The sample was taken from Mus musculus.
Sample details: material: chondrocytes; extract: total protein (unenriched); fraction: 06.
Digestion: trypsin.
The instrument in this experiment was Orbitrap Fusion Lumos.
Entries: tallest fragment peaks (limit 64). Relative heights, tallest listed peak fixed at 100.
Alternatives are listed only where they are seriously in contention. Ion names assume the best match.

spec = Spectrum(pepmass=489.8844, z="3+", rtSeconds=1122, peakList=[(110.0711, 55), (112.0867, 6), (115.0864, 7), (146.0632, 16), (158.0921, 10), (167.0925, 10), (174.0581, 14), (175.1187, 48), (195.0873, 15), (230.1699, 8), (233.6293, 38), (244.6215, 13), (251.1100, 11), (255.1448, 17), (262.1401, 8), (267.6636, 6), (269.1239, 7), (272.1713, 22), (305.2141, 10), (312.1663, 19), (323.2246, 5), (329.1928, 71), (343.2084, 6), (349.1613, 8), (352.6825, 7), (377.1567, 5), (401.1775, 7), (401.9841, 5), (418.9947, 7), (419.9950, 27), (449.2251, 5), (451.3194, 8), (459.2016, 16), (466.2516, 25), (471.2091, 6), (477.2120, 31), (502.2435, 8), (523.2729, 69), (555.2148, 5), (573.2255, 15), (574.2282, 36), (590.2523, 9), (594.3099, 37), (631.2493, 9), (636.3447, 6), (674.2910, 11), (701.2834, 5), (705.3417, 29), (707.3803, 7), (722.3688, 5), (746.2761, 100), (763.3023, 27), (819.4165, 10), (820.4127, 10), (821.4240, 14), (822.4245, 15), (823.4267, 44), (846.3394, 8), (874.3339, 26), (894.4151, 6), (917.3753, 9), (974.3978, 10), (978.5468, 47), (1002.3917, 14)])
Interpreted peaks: imm(H) (110.0711), imm(R-NH3) (112.0867), a1 (146.0632), y1-NH3 (158.0921), int(GH-CO) (167.0925), b1 (174.0581), y1 (175.1187), int(GH) (195.0873), y4^2 (233.6293), y2-NH3 (255.1448), y5^2 (262.1401), y2 (272.1713), y3-NH3 (312.1663), y3 (329.1928), int(GHGP) (349.1613), int(ERD) (401.1775), y4-NH3 (449.2251), b3 (459.2016), y4 (466.2516), y5 (523.2729), b4 (574.2282), y6 (594.3099), b5 (631.2493), y7-NH3 (705.3417), y7 (722.3688), b6 (746.2761), a7 (846.3394), b7 (874.3339), y9 (894.4151), a9 (974.3978), b9 (1002.3917)
Assignment: (ac)-MERDGDQAGHGPR
Estimated probability: 0.99
Modifications: acetylation on the N-terminus
Mass error: -0.5 ppm
Explained intensity: 65%
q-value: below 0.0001
From protein: Ectonucleotide pyrophosphatase/phosphodiesterase family member 1 (Enpp1, P06802)
Residues: 1-13
Protein's organism: Mus musculus
Residues whose order the peaks leave open: E2-R3